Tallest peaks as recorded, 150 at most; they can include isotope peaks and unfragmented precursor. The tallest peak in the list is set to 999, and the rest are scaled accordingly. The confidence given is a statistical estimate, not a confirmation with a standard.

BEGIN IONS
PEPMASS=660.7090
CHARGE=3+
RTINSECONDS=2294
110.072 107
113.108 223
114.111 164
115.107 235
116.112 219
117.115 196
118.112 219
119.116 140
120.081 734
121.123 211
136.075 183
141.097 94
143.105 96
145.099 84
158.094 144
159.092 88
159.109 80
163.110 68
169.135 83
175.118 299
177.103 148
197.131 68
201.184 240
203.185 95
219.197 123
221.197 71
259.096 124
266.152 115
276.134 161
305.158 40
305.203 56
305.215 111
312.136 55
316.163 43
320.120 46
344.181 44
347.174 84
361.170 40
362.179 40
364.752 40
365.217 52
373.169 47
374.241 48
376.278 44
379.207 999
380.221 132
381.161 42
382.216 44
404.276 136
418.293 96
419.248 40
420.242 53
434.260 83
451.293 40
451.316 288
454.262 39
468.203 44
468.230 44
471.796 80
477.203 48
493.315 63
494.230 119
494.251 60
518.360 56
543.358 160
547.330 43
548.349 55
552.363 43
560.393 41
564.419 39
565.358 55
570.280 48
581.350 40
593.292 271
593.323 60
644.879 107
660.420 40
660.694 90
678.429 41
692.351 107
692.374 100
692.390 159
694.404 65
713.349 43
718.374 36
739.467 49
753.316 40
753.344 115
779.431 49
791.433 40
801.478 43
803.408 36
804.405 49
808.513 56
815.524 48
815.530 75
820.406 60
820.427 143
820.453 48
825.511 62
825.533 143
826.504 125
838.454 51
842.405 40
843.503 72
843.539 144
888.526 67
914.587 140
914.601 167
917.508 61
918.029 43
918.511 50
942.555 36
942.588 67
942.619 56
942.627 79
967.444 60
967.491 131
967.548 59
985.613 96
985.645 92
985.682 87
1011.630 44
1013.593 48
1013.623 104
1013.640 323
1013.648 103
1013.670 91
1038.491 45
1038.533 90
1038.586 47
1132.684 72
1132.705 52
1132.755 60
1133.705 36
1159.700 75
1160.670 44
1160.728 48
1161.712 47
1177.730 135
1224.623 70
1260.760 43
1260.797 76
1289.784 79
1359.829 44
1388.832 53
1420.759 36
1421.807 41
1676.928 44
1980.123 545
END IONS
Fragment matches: y1 at 175.118; y3 at 379.207; y4 at 494.230; y5 at 593.292; y6 at 692.374; y7 at 820.427; y8 at 967.491; y9 at 1038.533; y11 at 1224.623; y13 at 1420.759; b1 at 404.276; b5 at 843.539; b6 at 942.619; b6++ at 471.796; b7 at 1013.640; b8 at 1160.728; b9++ at 644.879; b12++ at 801.478; y1-NH3 at 158.094; y2-NH3 at 305.158; y3-NH3 at 362.179; y4-NH3 at 477.203; y7-NH3 at 803.408; b2-NH3 at 543.358; b4-NH3 at 739.467; b5-H2O at 825.533; b5-NH3 at 826.504; a1 at 376.278; a6 at 914.601; a7 at 985.645; a8 at 1132.705; p at 1980.123; internal-DGF at 320.120; internal-PVSVA at 454.262; tag reporter at 113.108; tag reporter at 114.111; tag reporter at 115.107; tag reporter at 116.112; tag reporter at 117.115; tag reporter at 118.112; tag reporter at 119.116; tag reporter at 121.123; a8 isotope at 1133.705
Top hit: (+304.21)-VRPVSVAFQVVDGFR (confident)
Mods: an iTRAQ 8-plex tag on the N-terminus
Chemical formula: C84[13C]7H146N25[15N]O23
Monoisotopic mass: 1979.1259 Da

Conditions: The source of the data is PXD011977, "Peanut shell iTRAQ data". Origin (species): Arachis hypogaea. The sample: run type: fraction series; material: shell; extract: high-pH reversed-phase peptide fraction; itraq channels: mixed treatment conditions. enzyme=trypsin. For these measurements the instrument was TripleTOF 5600.